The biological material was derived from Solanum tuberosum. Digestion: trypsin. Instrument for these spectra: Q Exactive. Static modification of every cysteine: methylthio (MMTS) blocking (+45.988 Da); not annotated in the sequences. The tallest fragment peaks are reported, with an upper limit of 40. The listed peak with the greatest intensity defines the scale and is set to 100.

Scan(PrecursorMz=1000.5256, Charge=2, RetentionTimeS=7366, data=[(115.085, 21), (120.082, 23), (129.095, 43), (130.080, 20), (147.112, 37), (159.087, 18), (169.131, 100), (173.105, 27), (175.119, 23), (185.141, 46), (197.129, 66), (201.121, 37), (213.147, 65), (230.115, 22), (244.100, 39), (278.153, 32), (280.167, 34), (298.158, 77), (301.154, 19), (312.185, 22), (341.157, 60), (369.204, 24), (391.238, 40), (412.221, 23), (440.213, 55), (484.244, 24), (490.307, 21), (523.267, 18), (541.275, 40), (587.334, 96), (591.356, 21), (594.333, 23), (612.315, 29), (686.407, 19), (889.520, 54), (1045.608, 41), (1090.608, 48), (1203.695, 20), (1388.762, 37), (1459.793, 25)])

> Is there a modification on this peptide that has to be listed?
No, nothing to report.

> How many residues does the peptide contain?
The peptide has 21 residues.

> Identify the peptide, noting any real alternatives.
AGDPVTADDLGVGGALTVLMK
Confidence in the match: 99%

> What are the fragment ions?
y1	147.112
y2	278.153
y3	391.238
a5	412.221
b5	440.213
int PVTAD	484.244
y4	490.307
y5	591.356
y9	889.520
y11	1045.608
y14	1388.762
y15	1459.793